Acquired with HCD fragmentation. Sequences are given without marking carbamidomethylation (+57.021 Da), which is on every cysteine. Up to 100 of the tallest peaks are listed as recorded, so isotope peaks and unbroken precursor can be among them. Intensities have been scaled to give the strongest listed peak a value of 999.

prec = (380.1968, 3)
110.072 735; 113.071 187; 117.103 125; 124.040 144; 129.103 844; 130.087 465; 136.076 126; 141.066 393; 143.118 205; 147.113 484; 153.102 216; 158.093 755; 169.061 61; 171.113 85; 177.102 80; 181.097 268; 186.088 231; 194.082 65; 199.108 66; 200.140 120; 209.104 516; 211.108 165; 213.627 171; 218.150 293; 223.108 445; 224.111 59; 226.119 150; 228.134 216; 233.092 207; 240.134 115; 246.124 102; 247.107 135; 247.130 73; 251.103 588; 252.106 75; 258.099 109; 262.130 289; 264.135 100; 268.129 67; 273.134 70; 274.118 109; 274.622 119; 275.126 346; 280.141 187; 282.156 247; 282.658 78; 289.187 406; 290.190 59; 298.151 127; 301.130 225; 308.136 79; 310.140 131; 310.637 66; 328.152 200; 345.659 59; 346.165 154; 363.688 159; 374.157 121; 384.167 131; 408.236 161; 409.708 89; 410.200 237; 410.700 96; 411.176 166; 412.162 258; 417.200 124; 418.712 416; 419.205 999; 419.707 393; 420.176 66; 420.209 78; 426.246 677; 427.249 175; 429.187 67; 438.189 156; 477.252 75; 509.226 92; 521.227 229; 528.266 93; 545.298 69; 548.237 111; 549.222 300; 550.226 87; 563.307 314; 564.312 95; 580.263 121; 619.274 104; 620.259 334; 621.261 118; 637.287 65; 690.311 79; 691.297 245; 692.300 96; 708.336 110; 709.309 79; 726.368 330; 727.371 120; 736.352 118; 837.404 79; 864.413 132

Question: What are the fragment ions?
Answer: 147.113: y1 | 218.150: y2 | 289.187: y3 | 426.246: y4 | 213.627: y4²⁺ | 563.307: y5 | 282.156: y5²⁺ | 726.368: y6 | 363.688: y6²⁺ | 477.252: y8²⁺ | 186.088: b2 | 129.103: y1-H2O | 130.087: y1-NH3 | 200.140: y2-H2O | 408.236: y4-H2O | 837.404: y7-NH3 | 419.205: y7-NH3²⁺ | 169.061: b2-NH3 | 268.129: b3-NH3 | 158.093: a2 | 280.141: internal-HAA | 346.165: internal-HHA | 417.200: internal-HHAA | 429.187: internal-QYH | 438.189: internal-YHH | 509.226: internal-YHHA | 110.072: imm(H) | 136.076: imm(Y) | 282.658: y5²⁺ M+1 | 290.190: y3 M+1 | 419.707: y7-NH3²⁺ M+1 | 420.209: y7-NH3²⁺ M+2 | 427.249: y4 M+1 | 564.312: y5 M+1 | 727.371: y6 M+1

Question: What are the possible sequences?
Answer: NAVQYHHAAK
Estimated probability: 99%

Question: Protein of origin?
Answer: Purine nucleoside phosphorylase LACC1 (LACC1, Q8IV20), residues 29 to 38.

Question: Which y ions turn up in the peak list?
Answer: y1, y2, y3, y4, y5, y6 and y8.

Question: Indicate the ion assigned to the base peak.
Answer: Peak at m/z 419.205, assigned y7-NH3²⁺: the last 7 residues (QYHHAAK), charge 2+ after loss of ammonia.